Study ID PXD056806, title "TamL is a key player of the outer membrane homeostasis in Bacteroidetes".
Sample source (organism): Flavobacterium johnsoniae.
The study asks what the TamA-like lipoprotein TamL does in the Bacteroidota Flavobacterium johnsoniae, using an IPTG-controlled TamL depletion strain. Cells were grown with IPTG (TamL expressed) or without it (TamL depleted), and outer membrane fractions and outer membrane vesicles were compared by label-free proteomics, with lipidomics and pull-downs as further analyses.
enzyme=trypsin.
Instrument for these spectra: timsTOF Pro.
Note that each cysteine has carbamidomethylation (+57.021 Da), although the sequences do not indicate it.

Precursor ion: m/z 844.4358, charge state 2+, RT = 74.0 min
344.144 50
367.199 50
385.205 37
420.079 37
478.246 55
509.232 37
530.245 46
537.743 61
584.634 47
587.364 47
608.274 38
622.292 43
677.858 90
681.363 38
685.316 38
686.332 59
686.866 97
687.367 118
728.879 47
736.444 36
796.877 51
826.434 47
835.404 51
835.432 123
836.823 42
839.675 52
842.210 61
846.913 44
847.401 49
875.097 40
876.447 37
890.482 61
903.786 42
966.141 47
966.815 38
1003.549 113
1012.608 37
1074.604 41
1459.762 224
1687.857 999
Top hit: IDSPGGSALTSDLIWR
Confidence in the match: 90%
Chemical formula: C74H118N20O25 | Monoisotopic mass: 1686.8577 Da | Share of listed intensity explained: 61% | Order not fixed by the main ion series: I1-D2, P4-S7, T10-D12, L13-R16
Assignments: 587.364 = y4; 890.482 = y7; 1003.549 = y8; 1074.604 = y9; 686.866 = y13^2; 1459.762 = y14; 685.316 = b8; 677.858 = y13-H2O^2; 509.232 = b6-H2O; 835.432 = p-H2O^2; 1687.857 = p; 687.367 = y13^2 iso1